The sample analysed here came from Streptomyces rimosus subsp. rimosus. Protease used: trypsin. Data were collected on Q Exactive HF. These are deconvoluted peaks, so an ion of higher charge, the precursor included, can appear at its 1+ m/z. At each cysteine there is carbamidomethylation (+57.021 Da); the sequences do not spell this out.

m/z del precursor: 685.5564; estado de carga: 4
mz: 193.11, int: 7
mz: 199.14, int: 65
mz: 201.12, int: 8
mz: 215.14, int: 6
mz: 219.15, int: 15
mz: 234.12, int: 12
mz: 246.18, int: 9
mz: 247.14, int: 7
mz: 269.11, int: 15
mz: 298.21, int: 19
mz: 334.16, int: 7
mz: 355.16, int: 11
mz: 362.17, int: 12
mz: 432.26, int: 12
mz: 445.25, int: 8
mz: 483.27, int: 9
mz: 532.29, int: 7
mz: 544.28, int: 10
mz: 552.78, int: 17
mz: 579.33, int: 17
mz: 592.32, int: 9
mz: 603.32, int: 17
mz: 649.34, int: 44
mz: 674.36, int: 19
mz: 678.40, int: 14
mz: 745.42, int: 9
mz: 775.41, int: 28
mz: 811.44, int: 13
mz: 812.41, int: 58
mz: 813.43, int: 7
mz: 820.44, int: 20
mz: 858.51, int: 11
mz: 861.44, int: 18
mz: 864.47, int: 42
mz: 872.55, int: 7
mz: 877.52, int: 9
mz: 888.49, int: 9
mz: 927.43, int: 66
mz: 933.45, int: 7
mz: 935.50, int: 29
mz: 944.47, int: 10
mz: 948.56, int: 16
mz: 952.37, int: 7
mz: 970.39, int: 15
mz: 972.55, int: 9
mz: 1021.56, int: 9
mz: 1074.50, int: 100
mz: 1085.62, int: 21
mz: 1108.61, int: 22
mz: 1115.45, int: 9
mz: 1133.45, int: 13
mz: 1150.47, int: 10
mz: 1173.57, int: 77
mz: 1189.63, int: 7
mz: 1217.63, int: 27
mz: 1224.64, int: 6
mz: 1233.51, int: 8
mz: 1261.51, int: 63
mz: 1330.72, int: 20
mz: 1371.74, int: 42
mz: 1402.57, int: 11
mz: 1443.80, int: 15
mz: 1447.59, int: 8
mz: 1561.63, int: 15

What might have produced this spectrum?
HMDGFGSHTYQWNNEAGEVFWVK - 99%

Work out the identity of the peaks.
246.18: y2
269.11: b2
432.26: y3
579.33: y4
678.40: y5
864.47: y7
927.43: y15-NH3++
935.50: y8
952.37: b9-H2O
970.39: b9
1115.45: b10-H2O
1133.45: b10
1233.51: a11
1261.51: b11
1447.59: b12
1561.63: b13